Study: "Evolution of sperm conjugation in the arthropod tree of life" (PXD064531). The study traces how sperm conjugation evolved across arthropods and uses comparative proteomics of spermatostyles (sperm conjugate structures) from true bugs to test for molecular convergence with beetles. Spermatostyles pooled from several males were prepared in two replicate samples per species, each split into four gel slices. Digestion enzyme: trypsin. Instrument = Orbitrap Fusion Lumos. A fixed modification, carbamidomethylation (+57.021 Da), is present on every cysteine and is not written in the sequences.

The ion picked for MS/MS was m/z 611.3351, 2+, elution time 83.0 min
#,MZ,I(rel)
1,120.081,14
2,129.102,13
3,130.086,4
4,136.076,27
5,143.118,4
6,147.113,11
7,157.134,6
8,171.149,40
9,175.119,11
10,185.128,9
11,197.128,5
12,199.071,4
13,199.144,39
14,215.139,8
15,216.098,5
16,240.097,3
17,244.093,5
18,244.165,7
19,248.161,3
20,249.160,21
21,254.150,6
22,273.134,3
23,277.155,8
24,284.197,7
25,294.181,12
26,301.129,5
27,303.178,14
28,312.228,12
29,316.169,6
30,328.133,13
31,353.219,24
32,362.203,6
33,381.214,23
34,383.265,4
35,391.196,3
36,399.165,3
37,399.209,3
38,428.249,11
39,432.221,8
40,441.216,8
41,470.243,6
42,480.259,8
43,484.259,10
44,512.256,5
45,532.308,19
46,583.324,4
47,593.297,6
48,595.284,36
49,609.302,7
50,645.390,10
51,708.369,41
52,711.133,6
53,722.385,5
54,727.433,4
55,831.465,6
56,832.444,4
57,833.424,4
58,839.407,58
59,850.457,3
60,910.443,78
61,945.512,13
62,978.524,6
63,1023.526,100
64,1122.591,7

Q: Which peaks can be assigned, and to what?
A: 1023.526: y9, 910.443: y8, 839.407: y7, 708.369: y6, 171.149: a2, 199.144: b2, 595.284: y5, 136.076: imm(Y), 249.160: int(LY-CO), 303.178: y3, 312.228: b3, 175.119: y1, 185.128: int(LA), 432.221: y4, 277.155: int(LY), 1122.591: y10, 284.197: int(VLA), 316.169: int(LAM), 157.134: int(LA-CO), 383.265: b4

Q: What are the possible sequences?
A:
#1 VVLAMLYEGAR | very strong, 99%

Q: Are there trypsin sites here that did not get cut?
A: Zero.

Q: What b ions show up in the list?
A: b2, b3 and b4.